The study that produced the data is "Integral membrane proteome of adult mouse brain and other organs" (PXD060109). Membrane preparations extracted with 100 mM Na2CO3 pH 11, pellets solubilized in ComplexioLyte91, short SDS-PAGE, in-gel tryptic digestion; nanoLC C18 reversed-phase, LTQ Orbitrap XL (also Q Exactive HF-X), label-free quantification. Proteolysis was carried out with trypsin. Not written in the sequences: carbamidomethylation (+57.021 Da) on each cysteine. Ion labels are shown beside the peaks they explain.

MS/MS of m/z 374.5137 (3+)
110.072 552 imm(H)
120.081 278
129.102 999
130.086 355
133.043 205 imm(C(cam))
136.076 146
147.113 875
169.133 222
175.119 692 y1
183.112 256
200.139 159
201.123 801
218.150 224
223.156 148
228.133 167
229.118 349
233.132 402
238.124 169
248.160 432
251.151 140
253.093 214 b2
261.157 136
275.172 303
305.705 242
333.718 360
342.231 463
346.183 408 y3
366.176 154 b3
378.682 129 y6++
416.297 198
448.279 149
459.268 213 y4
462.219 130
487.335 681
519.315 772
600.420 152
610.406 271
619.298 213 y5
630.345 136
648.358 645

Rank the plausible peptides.
* DHIHCLGNR (0.99)

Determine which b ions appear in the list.
b2 and b3.

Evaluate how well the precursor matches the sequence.
Error -0.3 ppm vs. calculated m/z 374.5138.

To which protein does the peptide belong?
TM2 domain-containing protein 3 (Tm2d3, Q8BJ83), residues 176 to 184.

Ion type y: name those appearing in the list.
y1, y3, y4, y5 and y6.